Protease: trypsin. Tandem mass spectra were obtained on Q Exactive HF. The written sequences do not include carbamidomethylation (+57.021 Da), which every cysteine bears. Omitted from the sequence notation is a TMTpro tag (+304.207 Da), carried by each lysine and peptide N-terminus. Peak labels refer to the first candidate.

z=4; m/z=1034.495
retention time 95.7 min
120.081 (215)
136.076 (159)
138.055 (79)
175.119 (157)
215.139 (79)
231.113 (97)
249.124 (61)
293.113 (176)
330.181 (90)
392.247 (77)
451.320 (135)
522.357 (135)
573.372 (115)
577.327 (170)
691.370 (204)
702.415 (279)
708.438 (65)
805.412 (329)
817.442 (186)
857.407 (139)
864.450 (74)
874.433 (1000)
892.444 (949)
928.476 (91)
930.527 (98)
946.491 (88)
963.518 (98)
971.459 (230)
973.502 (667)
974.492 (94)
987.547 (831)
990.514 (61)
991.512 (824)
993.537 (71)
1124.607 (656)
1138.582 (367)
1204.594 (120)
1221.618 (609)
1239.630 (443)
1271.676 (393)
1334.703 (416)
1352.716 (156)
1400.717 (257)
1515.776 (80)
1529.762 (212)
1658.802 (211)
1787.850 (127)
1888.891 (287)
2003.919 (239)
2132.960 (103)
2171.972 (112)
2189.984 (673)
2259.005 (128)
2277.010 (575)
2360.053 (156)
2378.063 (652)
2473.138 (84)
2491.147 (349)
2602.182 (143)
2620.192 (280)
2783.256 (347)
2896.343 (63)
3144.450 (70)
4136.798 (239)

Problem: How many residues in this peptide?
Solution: 34 residues long.

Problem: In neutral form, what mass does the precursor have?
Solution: 4133.951 Da = 4 × (m/z − 1.00728).

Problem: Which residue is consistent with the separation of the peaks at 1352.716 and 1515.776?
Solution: For a gap of 163.060, the match is tyrosine (Y), with residue mass 163.063.

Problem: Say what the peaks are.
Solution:
175.119,y1
573.372,y5
702.415,y6
817.442,y7
930.527,y8
987.547,y9
1124.607,y10
1271.676,y11
1400.717,y12
1529.762,y13
1658.802,y14
1787.850,y15
1888.891,y16
2003.919,y17
2132.960,y18
2189.984,y19
2277.010,y20
2378.063,y21
2491.147,y22
2620.192,y23
2783.256,y24
2896.343,y25
3144.450,y27
392.247,b1
577.327,b3
691.370,b4
805.412,b5
892.444,b6
991.512,b7
1138.582,b8
1239.630,b9
1352.716,b10
1515.776,b11
2171.972,y19-H2O
2259.005,y20-H2O
2360.053,y21-H2O
2473.138,y22-H2O
2602.182,y23-H2O
874.433,b6-H2O
973.502,b7-H2O
974.492,b7-NH3
1221.618,b9-H2O
1334.703,b10-H2O
864.450,a6
963.518,a7
215.139,TL internal
231.113,FT-H2O internal
249.124,FT internal
293.113,YE internal
120.081,imm(F)
136.076,imm(Y)

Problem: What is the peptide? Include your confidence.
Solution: {"SGQNNSVFTLYELTSGEDTEEEEFHGLDEATLLR": 0.99}